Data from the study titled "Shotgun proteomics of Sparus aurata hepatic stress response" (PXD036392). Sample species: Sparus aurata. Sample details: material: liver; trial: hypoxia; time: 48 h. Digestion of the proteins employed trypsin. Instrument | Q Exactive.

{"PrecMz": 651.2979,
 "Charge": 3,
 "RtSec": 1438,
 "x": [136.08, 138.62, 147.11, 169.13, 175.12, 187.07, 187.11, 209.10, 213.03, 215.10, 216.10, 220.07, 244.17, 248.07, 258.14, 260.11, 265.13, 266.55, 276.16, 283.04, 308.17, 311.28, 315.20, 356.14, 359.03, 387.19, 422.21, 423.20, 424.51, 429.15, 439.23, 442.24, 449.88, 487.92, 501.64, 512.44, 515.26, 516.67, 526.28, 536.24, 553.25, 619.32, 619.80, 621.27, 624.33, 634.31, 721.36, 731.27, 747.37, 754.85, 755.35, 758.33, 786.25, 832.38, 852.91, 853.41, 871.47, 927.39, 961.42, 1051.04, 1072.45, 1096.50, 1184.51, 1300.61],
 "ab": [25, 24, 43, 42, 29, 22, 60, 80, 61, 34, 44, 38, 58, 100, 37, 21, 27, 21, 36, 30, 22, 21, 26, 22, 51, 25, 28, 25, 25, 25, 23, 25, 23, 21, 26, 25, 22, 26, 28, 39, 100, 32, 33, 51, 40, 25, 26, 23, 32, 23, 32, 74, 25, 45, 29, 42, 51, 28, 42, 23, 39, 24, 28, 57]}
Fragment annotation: 147.11 -> y1; 220.07 -> a2; 248.07 -> b2; 258.14 -> y2-H2O; 276.16 -> y2; 308.17 -> int VHA; 387.19 -> y3-H2O; 423.20 -> int HAVD; 439.23 -> int TVHT; 619.32 -> int PVHAVD; 621.27 -> y5; 754.85 -> y13^2; 755.35 -> y13^2 iso1; 758.33 -> y6; 852.91 -> y15^2; 853.41 -> y15^2 iso1; 1184.51 -> y10-NH3
Top candidate: SC[+57.0215]PVHAVDQTVHTDEEK [highly likely]
Chemical formula: C80H126N24O31S
Calculated mass: 1950.8742 Da
Backbone bonds with an ion: 6 of 16
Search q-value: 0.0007
Protein match: Enolase-phosphatase E1 (ENOPH1, A0A671WKJ3)
Organism: Sparus aurata
Observed mass: 1950.872 Da
Order taken from the database: S1-C2, P3-V4, H5-V11, T13-E15